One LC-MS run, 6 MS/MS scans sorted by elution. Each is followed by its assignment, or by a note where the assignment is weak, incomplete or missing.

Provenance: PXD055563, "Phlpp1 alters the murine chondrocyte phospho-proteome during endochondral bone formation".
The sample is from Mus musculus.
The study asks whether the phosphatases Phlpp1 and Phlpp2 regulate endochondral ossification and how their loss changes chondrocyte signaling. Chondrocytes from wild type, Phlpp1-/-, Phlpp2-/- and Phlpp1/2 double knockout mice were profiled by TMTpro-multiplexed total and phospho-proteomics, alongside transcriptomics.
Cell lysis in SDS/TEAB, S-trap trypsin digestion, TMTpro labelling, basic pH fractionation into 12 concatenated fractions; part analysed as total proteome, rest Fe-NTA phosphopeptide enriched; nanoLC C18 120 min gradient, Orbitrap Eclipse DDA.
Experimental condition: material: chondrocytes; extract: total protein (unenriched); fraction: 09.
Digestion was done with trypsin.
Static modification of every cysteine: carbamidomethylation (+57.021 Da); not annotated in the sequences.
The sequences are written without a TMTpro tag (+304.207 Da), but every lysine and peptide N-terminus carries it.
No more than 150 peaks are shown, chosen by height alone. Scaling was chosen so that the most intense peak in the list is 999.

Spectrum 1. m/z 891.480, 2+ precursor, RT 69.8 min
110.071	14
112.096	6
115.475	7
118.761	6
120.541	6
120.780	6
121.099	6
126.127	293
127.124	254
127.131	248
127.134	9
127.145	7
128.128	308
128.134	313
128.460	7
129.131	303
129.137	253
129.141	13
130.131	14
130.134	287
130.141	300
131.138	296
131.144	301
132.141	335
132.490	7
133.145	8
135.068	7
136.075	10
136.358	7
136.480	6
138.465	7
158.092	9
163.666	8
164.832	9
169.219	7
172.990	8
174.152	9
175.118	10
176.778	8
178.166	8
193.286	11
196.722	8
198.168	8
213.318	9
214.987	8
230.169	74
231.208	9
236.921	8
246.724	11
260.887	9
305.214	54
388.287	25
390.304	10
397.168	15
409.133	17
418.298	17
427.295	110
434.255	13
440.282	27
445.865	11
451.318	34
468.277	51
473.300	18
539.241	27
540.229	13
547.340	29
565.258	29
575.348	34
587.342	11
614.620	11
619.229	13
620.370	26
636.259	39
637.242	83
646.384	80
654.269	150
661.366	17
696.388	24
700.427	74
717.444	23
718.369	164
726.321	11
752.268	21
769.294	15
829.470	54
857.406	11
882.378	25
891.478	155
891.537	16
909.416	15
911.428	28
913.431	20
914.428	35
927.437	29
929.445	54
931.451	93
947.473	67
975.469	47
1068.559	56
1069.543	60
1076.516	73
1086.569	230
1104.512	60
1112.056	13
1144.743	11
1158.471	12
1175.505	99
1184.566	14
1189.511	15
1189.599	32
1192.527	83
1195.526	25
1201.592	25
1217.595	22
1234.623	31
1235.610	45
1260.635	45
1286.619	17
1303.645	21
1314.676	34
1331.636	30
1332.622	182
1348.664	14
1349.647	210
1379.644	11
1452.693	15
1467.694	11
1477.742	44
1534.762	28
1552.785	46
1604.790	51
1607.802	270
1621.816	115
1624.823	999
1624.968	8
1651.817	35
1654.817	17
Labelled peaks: 132.141 tag reporter, 128.134 tag reporter, 128.128 tag reporter, 129.131 tag reporter, 131.144 tag reporter, 130.141 tag reporter, 131.138 tag reporter, 126.127 tag reporter, 130.134 tag reporter, 127.124 tag reporter, 129.137 tag reporter, 127.131 tag reporter, 1086.569 y6, 891.478 precursor^2, 1076.516 a6, 947.473 a5, 1104.512 b6, 1069.543 y6-NH3, 1068.559 y6-H2O, 305.214 cleaved tag, 468.277 b1, 975.469 b5, 451.318 y1, 1314.676 y8, 1189.599 a7, 1331.636 b8, 440.282 a1, 1201.592 y7, 696.388 b3, 1217.595 b7, 1303.645 a8, 130.131 tag reporter, 1184.566 y7-NH3, 129.141 tag reporter, 136.075 imm(Y), 127.134 tag reporter, 133.145 tag reporter
First choice: YIDQEELNK with a sodium ion in place of a proton (+21.982 Da) (unlocalised) (prob. 0.40)

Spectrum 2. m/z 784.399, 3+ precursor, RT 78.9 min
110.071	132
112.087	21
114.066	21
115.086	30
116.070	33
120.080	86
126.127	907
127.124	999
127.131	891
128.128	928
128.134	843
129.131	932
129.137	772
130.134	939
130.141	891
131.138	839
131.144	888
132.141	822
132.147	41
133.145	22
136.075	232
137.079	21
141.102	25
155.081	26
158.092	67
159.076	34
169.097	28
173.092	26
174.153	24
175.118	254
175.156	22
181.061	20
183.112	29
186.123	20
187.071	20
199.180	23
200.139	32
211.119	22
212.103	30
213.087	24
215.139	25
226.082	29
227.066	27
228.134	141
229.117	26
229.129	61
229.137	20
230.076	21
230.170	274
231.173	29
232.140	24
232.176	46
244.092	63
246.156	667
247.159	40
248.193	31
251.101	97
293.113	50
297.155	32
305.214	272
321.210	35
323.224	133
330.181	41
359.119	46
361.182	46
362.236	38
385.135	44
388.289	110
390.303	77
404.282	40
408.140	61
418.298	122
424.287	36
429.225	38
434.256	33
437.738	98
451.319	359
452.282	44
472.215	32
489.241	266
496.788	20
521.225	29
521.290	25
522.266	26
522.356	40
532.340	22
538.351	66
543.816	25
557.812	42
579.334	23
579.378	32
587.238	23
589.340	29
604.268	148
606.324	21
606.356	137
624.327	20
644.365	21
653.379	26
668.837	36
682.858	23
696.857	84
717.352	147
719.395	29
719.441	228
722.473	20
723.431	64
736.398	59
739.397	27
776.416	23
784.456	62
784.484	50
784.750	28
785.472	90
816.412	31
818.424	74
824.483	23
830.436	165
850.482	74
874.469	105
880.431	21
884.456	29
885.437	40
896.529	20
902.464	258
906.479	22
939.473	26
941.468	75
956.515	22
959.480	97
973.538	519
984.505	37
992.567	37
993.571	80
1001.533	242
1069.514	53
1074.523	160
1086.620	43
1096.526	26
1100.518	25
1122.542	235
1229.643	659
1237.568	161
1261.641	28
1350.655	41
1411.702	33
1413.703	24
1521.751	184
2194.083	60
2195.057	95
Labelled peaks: 127.124 tag reporter, 130.134 tag reporter, 129.131 tag reporter, 128.128 tag reporter, 126.127 tag reporter, 127.131 tag reporter, 130.141 tag reporter, 131.144 tag reporter, 128.134 tag reporter, 131.138 tag reporter, 132.141 tag reporter, 129.137 tag reporter, 246.156 y2, 1229.643 b9, 973.538 a7, 305.214 cleaved tag, 489.241 y4, 902.464 b6, 175.118 y1, 1001.533 b7, 1122.542 y9, 136.075 imm(Y), 1521.751 b11, 830.436 y7, 1237.568 y10, 604.268 y5, 717.352 y6, 874.469 b13^2, 959.480 y8, 696.857 b10^2, 941.468 y8-H2O, 158.092 y1-NH3, 244.092 DQ internal, 229.129 y2-NH3, 408.140 DYE internal, 293.113 YE internal, 361.182 y3, 359.119 DQD internal, 557.812 b8^2, 132.147 tag reporter, 1350.655 y11, 885.437 b6-NH3, 247.159 y2 iso1, 984.505 b7-NH3, 159.076 DA-CO internal, 472.215 y4-NH3, 816.412 b5-NH3, 884.456 b6-H2O, 521.225 IDYE internal, 169.097 S[-18.0106]V internal, 229.117 ID internal, 141.102 S[-18.0106]V-CO internal, 587.238 y5-NH3, 776.416 b4, 133.145 tag reporter, 606.324 b9-H2O^2, 644.365 b3-NH3, 112.087 imm(R-NH3), 137.079 imm(Y) iso1, 187.071 DA internal
First choice: RAEDGS[-18.0106]VIDYELIDQDAR (prob. 0.65) or RAED[-18.0106]GSVIDYELIDQDAR (prob. 0.15) or RAE[-18.0106]DGSVIDYELIDQDAR (prob. 0.05)
Same sequence; the site is what is uncertain.

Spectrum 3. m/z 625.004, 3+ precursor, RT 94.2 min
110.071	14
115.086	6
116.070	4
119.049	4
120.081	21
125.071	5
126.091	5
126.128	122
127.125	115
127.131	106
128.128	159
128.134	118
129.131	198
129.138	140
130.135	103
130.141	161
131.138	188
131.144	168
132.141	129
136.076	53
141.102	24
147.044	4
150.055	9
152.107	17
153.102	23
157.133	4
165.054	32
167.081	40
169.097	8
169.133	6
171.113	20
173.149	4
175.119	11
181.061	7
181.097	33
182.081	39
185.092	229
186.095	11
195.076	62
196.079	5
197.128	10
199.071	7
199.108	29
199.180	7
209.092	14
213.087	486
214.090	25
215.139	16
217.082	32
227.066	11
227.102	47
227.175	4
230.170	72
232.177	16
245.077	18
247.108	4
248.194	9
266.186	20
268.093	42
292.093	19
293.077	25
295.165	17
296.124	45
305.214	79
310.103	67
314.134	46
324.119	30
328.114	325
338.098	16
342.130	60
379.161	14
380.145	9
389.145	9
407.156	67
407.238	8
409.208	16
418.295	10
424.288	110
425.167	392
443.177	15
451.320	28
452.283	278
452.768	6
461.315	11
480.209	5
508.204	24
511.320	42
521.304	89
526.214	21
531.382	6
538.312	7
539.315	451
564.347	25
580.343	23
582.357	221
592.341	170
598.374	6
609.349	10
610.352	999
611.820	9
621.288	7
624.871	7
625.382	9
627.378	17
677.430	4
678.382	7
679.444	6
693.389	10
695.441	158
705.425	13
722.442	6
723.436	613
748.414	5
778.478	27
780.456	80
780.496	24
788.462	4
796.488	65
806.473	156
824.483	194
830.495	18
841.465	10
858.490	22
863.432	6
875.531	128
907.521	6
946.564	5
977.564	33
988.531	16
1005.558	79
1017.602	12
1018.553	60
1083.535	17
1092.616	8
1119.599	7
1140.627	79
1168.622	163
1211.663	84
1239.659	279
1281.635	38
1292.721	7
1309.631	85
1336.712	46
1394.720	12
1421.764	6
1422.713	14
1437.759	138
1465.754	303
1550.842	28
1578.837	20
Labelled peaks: 1465.754 b9, 1239.659 b7, 129.131 tag reporter, 131.138 tag reporter, 131.144 tag reporter, 1168.622 b6, 130.141 tag reporter, 128.128 tag reporter, 129.138 tag reporter, 1437.759 a9, 132.141 tag reporter, 126.128 tag reporter, 128.134 tag reporter, 127.125 tag reporter, 127.131 tag reporter, 130.135 tag reporter, 1211.663 a7, 305.214 cleaved tag, 1140.627 a6, 1005.558 b5, 136.076 imm(Y), 1336.712 b8, 182.081 y1, 977.564 a5, 1550.842 a10, 858.490 b4, 120.081 imm(F), 1578.837 b10, 830.495 a4, 295.165 y2, 988.531 b5-NH3, 110.071 imm(H), 461.315 b1, 841.465 b4-NH3, 611.820 b7-NH3^2, 598.374 b2
First choice: RHPYFYAPELLY (prob. 0.99)
Specificity: one end was not made by the enzyme

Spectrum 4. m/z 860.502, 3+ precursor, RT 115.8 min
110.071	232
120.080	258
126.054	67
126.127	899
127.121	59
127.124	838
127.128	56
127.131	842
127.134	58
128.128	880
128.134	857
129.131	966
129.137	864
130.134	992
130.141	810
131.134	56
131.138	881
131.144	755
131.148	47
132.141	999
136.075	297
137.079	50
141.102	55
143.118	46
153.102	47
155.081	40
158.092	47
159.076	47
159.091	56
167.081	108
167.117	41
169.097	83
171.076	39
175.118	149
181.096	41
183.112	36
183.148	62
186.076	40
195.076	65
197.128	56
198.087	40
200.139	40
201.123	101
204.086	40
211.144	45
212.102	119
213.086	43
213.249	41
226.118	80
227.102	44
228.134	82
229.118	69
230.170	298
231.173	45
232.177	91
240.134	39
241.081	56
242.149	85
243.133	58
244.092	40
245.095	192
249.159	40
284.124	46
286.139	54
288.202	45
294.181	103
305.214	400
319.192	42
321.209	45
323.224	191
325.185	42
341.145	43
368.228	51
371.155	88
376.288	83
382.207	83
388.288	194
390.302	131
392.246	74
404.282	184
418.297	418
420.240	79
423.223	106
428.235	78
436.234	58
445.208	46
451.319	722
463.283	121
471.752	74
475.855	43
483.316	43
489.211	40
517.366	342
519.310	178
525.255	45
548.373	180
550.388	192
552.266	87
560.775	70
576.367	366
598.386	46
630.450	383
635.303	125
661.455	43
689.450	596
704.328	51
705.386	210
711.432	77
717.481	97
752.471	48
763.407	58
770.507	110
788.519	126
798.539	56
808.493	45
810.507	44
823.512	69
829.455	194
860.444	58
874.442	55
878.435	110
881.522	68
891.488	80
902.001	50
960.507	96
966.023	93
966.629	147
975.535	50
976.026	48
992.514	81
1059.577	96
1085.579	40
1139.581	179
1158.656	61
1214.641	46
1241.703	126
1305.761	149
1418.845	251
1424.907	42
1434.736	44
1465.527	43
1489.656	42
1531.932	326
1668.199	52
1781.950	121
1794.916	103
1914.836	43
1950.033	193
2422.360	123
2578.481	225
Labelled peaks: 132.141 tag reporter, 130.134 tag reporter, 129.131 tag reporter, 126.127 tag reporter, 131.138 tag reporter, 128.128 tag reporter, 129.137 tag reporter, 128.134 tag reporter, 127.131 tag reporter, 127.124 tag reporter, 130.141 tag reporter, 131.144 tag reporter, 451.319 y1, 418.297 b1, 305.214 cleaved tag, 630.450 b3, 517.366 b2, 1950.033 y15, 550.388 y2, 390.302 a1, 1241.703 y8, 1781.950 y13, 891.488 y13^2, 127.121 tag reporter, 127.134 tag reporter, 131.134 tag reporter, 127.128 tag reporter, 798.539 b5, 975.535 y15^2, 131.148 tag reporter
First choice: LVLPAPQISDAELQEVVK with a sodium ion in place of a proton (+21.982 Da); the site is not settled (prob. 0.40)

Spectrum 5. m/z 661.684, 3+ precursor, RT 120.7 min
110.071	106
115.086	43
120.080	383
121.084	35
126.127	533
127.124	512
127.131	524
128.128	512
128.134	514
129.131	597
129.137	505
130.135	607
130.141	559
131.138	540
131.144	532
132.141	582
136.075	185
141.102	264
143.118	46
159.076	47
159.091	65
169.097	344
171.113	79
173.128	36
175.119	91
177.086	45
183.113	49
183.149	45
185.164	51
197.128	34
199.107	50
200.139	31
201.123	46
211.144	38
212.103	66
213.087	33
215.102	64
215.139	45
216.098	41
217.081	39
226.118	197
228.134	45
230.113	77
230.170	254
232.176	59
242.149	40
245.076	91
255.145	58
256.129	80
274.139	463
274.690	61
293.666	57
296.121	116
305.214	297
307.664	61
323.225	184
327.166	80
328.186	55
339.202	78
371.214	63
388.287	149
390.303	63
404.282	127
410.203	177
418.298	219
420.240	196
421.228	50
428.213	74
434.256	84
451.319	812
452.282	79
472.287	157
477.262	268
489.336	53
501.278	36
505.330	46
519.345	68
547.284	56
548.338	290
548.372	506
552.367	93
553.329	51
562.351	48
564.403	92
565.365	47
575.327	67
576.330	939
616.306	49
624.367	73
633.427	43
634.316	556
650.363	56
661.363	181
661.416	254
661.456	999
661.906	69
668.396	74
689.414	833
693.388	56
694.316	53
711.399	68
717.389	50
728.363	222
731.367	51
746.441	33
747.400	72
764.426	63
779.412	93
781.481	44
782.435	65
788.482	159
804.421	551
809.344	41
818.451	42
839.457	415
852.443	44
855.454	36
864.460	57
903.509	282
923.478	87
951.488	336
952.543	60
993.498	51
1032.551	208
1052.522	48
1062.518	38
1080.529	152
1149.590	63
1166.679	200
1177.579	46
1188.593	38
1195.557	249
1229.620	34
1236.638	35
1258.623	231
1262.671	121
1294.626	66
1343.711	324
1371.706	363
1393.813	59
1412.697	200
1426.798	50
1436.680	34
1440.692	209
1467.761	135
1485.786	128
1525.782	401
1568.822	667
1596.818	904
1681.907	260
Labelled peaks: no ion series assigned
First choice: no peptide assigned

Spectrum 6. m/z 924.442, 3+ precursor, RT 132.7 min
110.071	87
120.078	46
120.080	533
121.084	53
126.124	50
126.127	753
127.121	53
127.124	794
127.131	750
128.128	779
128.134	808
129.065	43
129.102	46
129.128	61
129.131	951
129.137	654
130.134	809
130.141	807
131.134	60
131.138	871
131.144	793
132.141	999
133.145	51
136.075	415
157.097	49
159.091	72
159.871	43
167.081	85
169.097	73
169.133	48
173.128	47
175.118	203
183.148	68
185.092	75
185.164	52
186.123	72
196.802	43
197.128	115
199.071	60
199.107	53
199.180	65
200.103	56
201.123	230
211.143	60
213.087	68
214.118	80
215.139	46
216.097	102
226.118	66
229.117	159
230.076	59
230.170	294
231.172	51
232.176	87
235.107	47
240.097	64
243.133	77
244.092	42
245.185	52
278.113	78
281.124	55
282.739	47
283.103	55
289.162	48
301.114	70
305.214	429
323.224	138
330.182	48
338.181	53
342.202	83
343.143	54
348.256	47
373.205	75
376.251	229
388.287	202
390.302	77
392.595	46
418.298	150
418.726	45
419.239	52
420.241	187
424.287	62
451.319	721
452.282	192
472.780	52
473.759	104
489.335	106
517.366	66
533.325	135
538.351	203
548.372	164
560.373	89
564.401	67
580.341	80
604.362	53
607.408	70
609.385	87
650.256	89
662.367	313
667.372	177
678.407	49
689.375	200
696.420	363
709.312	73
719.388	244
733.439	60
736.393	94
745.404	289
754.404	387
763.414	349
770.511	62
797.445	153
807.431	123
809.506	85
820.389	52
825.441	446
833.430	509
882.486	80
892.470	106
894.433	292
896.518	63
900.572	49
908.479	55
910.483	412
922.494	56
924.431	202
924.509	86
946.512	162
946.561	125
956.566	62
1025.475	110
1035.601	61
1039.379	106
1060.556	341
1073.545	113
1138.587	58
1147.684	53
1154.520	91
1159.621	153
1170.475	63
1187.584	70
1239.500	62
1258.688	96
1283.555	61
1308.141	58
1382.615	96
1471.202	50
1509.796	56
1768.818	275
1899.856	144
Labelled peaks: 132.141 tag reporter, 129.131 tag reporter, 131.138 tag reporter, 130.134 tag reporter, 128.134 tag reporter, 130.141 tag reporter, 127.124 tag reporter, 131.144 tag reporter, 128.128 tag reporter, 126.127 tag reporter, 127.131 tag reporter, 129.137 tag reporter, 120.080 imm(F), 305.214 cleaved tag, 136.075 imm(Y), 910.483 b5, 763.414 b4, 662.367 b3, 745.404 b4-H2O, 1768.818 b12, 420.241 b1, 1899.856 b13, 533.325 b2, 1073.545 b6, 892.470 b5-H2O, 342.202 y3-H2O, 882.486 a5, 1187.584 b7, 129.128 tag reporter, 1283.555 y11, 131.134 tag reporter, 343.143 PMN internal, 121.084 imm(F) iso1, 127.121 tag reporter, 245.185 y2, 133.145 tag reporter, 126.124 tag reporter
First choice: DIETFYNTTVEEMPMNVADLI + a sodium ion in place of a proton (+21.982 Da) (site open) (prob. 0.90)